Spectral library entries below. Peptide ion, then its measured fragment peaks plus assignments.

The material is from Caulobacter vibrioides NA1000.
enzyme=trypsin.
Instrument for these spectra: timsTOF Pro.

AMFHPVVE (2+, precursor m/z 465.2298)
	247.128(11) y2
	257.141(12) FH-28 internal
	268.111(5)
	272.113(5)
	285.127(14)
	285.135(15) FH internal
	286.155(5)
	288.178(6)
	292.655(7)
	296.190(5)
	324.115(6)
	328.170(7)
	383.189(5)
	386.833(5)
	400.132(8)
	425.235(7) y4-18
	433.254(8) HPVV internal
	443.249(42) y4
	453.258(24)
	459.216(21) a4
	481.254(30) FHPV internal
	487.209(70) b4
	517.211(6)
	556.274(7)
	565.313(6)
	580.321(9)
	584.267(31) b5
	584.290(7)
	602.780(5)
	608.312(8)
	612.298(5)
	635.333(5)
	655.340(10) a6
	683.328(100) b6
	705.367(22)
	727.376(9) y6
	729.380(6)
	754.432(8)
	755.408(10)
	782.399(21) b7
Probability: 95%

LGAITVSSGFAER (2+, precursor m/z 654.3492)
	215.137(9) IT internal
	305.180(18)
	316.153(14)
	327.234(18)
	332.175(16)
	355.231(14) b4
	384.231(15)
	410.201(9)
	426.262(10)
	452.256(13)
	457.301(10)
	479.111(14)
	489.279(9)
	522.262(11) y4
	531.227(10)
	556.354(11)
	569.314(15)
	571.258(16)
	579.289(20) y5
	583.296(14)
	594.756(11)
	604.297(14)
	606.370(20)
	608.243(13)
	645.849(14) prec-17^2
	646.320(12)
	646.340(9)
	661.313(10)
	666.320(58) y6
	670.319(9)
	687.299(10)
	753.351(99) y7
	823.465(13)
	852.427(100) y8
	883.427(13)
	953.475(64) y9
	953.486(49)
	954.433(15)
	981.530(14)
	1188.568(12)
Probability: 99%